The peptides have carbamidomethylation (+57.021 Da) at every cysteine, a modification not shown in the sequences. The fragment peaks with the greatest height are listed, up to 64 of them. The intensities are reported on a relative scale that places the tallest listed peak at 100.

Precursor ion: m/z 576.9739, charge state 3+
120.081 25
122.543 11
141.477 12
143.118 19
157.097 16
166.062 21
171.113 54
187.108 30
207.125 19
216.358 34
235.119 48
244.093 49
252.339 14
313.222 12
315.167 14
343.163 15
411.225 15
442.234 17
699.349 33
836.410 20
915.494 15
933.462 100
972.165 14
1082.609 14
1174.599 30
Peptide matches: {"LGADVVGAIPHFEFTR": 0.90}
Modifications: none; Calculated mass: 1727.8995 Da; Mass error: +0.2 ppm; Bond coverage: 5 of 15; Source protein: Cytosine deaminase (codA, B4EX92); Organism: Proteus mirabilis; Neutral mass: 1727.900 Da; Residues whose order the peaks leave open: L1-G2, A3-V6, G7-I9, F12-R16
Peaks accounted for: 699.349 is y5, 836.410 is y6 +H, 933.462 is y7 +P, 1174.599 is y10 +GAI, 171.113 is b2 +LG, 143.118 is a2, 157.097 is int(VG), 207.125 is int(PH-CO), 235.119 is int(PH), 244.093 is int(GAD), 343.163 is int(GADV), 120.081 is imm F

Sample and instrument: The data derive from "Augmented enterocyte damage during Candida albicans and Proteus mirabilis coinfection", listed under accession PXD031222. The study's record names Candida albicans and Proteus mirabilis HI4320. Sample conditions: strain: HI4320; medium: KBM cell culture medium; treatment: none (unconditioned medium); time: 5 h. Proteins were digested with trypsin. Analysis was carried out on Q Exactive HF.